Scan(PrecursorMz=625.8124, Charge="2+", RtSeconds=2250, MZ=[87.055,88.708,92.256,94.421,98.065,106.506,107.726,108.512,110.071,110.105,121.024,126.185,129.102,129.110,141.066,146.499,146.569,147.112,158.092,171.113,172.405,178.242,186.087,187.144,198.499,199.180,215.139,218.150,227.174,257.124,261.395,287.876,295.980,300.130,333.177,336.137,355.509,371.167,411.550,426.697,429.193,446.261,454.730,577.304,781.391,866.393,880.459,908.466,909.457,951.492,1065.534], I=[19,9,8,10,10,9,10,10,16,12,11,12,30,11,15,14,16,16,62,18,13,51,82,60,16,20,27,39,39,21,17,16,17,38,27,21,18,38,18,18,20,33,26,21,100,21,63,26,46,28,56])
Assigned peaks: 147.112 (y1 +K) | 218.150 (y2 +A) | 333.177 (y3 +D) | 446.261 (y4 +I) | 577.304 (y5 +M) | 781.391 (y7 +GF) | 880.459 (y8 +V) | 951.492 (y9 +A) | 1065.534 (y10 +N) | 186.087 (b2 +NA) | 300.130 (b3 +N) | 371.167 (b4 +A) | 129.102 (y1-H2O) | 87.055 (a1) | 158.092 (a2) | 171.113 (AV internal) | 257.124 (ANA internal) | 336.137 (GFM internal)
Plausible peptides:
  NANAVGFMIDAK [99%]
PTMs: none; Formula: C54H87N15O17S; Precursor error: -1.8 ppm; Order not shown by the fragments: N1-A2, G6-F7

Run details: The material is from Prevotella intermedia ATCC 25611 = DSM 20706. Recorded for this sample: strain: ATCC 25611; medium: brain-heart infusion and tryptic soy broth with hemin, vitamin K and cysteine; time: 24 h growth. Enzyme used for proteolysis: trypsin. Mass spectrometer: Orbitrap Fusion Lumos.